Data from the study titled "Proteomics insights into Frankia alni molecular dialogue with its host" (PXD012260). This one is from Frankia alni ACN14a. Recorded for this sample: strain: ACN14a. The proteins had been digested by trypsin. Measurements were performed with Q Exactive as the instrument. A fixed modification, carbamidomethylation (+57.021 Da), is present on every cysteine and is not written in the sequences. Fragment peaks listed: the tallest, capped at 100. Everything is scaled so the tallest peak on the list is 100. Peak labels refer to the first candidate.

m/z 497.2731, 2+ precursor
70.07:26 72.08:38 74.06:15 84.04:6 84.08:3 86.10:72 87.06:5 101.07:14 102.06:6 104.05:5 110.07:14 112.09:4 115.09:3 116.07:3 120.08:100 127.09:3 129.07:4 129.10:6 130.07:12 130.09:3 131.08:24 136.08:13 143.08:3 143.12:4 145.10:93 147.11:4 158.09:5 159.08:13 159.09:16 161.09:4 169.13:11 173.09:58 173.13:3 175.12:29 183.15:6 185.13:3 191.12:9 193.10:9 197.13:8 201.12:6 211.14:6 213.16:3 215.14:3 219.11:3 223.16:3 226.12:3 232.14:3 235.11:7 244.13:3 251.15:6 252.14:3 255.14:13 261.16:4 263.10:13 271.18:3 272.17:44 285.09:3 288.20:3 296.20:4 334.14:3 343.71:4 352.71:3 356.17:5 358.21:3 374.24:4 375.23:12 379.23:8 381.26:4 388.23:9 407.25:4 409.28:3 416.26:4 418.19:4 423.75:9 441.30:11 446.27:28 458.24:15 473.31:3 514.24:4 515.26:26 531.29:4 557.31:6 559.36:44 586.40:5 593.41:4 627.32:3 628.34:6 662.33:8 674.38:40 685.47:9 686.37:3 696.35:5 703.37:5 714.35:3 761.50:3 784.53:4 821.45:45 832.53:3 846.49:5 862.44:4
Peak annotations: 175.12 y1 +R; 288.20 y2 +L; 375.23 y3 +S; 446.27 y4 +A; 559.36 y5 +L; 674.38 y6 +D; 821.45 y7 +F; 173.09 b2 +TA; 158.09 y1-NH3; 271.18 y2-NH3; 358.21 y3-NH3; 74.06 a1; 145.10 a2; 131.08 int(AS-CO); 159.08 int(AS); 173.13 int(SL-CO); 185.13 int(LA); 191.12 int(AF-CO); 201.12 int(SL); 219.11 int(AF); 235.11 int(FD-CO); 263.10 int(FD); 334.14 int(AFD); 86.10 immonium L/I; 112.09 immonium R-NH3; 120.08 immonium F
Peptide: TAFDLASLR
How sure: 0.99
PTMs: none
Molecular formula: C44H72N12O14
Calculated mass: 992.5291 Da
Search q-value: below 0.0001
Source protein: Acyl-CoA synthetase, long-chain fatty acid:CoA ligase (FRAAL1640, Q0RQ81)
Organism: Frankia alni
Observed mass: 992.532 Da
Stretches of unproven order: T1-A2
Probably mixed in: LPVVLVINK, charge 2, m/z 497.84; its peaks: 147.11 y1; 211.14 b2; 261.16 y2; 374.24 y3; 409.28 b4; 473.31 y4; 784.53 y7